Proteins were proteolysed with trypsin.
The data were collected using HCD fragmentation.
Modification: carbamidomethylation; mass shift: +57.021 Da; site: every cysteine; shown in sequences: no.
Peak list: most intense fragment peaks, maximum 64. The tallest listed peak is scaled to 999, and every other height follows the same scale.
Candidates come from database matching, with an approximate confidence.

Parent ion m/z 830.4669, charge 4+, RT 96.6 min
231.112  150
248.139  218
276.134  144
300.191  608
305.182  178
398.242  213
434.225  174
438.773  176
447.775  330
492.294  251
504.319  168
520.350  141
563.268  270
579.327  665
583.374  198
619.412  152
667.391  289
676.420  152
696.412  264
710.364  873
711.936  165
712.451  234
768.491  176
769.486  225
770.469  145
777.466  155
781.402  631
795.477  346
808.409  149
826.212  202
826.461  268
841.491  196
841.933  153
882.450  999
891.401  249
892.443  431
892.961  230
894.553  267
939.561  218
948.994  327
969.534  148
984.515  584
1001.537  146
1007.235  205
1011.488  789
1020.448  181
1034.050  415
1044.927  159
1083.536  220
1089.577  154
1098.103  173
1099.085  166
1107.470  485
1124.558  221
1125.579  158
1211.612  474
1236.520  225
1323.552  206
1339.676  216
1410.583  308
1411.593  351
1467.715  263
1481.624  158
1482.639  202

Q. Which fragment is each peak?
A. 492.294: y4; 579.327: y5 +S; 710.364: y6 +M; 781.402: y7 +A; 882.450: y8 +T; 1011.488: y9 +E; 1124.558: y10 +L; 1211.612: y11 +S; 1339.676: y12 +Q; 1467.715: y13 +Q; 841.933: y15^2+ +SK; 892.443: y16^2+ +T; 948.994: y17^2+ +L; 984.515: y18^2+ +A; 1034.050: y19^2+ +V; 969.534: y26^3+; 1007.235: y27^3+ +L; 1044.927: y28^3+ +L; 300.191: b3 +SVL; 769.486: b7; 676.420: b12^2+; 711.936: b13^2+ +A; 768.491: b14^2+ +L; 1089.577: y20-17^2+; 826.212: parent-17^4+; 826.461: parent-17^4+ isotope

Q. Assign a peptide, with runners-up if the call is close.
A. SVLLDKIKNLQVALTSKQQSLETAMSFVAR
Probability correct: 99%
Apparently also in the isolation window: QFPPILVVLASSESEDNVEEASK/3 at m/z 830.09, with 276.134: b2; 305.182: y3; 434.225: y4; 563.268: y5; 696.412: b6; 795.477: b7; 891.401: y8; 1020.448: y9; 1236.520: y11; 1323.552: y12; 1410.583: y13; 1481.624: y14